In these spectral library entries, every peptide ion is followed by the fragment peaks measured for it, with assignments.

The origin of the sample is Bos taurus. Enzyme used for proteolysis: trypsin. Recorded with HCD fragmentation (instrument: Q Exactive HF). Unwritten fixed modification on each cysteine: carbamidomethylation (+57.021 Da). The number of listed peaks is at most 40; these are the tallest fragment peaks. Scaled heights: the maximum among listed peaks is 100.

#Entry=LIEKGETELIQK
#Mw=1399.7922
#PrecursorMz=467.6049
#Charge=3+
m/e | relative abundance | assignment
:--- | :--- | :---
110.071 | 28.37 | 
120.081 | 27.12 | 
129.102 | 77.07 | y1-18
130.086 | 21.54 | y1-17
136.074 | 11.65 | 
147.113 | 50.26 | y1
173.128 | 50.47 | 
175.120 | 24.08 | 
177.102 | 42.04 | 
187.108 | 100.00 | 
187.144 | 11.54 | 
199.180 | 60.63 | a2
201.123 | 14.52 | 
215.103 | 14.82 | 
240.134 | 42.75 | 
257.161 | 15.54 | y2-18
258.144 | 33.41 | y2-17
260.198 | 11.48 | 
275.171 | 16.61 | y2
361.148 | 12.17 | 
366.173 | 34.14 | 
388.255 | 12.66 | y3
464.215 | 11.83 | 
478.302 | 15.86 | 
493.244 | 13.81 | 
501.339 | 11.82 | y4
523.298 | 15.59 | y9^2+
545.316 | 18.90 | 
547.313 | 11.34 | 
561.267 | 29.25 | 
569.234 | 16.78 | 
606.399 | 11.91 | 
676.338 | 30.60 | 
716.349 | 13.42 | 
721.421 | 69.27 | 
731.321 | 30.76 | 
733.414 | 23.17 | 
772.377 | 12.04 | 
900.465 | 15.44 | b8
917.494 | 34.27 | y8
END
Probability correct: 0.99

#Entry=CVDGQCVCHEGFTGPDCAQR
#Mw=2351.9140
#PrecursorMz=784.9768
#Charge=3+
m/e | relative abundance | assignment
:--- | :--- | :---
110.071 | 9.02 | immonium H
129.101 | 8.62 | 
133.042 | 12.41 | a1
169.096 | 8.09 | 
175.119 | 29.53 | y1
187.090 | 6.95 | 
215.087 | 9.77 | 
232.111 | 100.00 | a2
246.157 | 10.31 | 
260.106 | 18.51 | b2
272.172 | 22.84 | 
375.133 | 7.88 | b3
440.214 | 9.74 | 
534.247 | 13.74 | y4
539.284 | 12.68 | 
622.293 | 12.85 | 
644.310 | 20.50 | 
714.322 | 7.21 | 
725.388 | 20.74 | 
746.322 | 12.92 | y6
754.321 | 7.17 | 
757.364 | 16.24 | 
767.342 | 15.81 | 
775.348 | 15.35 | 
775.838 | 21.87 | 
803.338 | 19.58 | y7
897.374 | 9.34 | y15^2+
904.398 | 21.36 | y8
911.465 | 17.18 | 
989.889 | 15.51 | y17^2+
990.412 | 10.46 | 
1038.910 | 8.59 | y18-17^2+
1040.501 | 13.81 | 
1047.414 | 37.87 | y18^2+
1108.472 | 23.71 | y10
1109.491 | 12.88 | 
1153.568 | 7.03 | 
1237.538 | 14.03 | y11
1374.586 | 8.72 | y12
1534.639 | 9.40 | y13
END
Probability correct: 0.99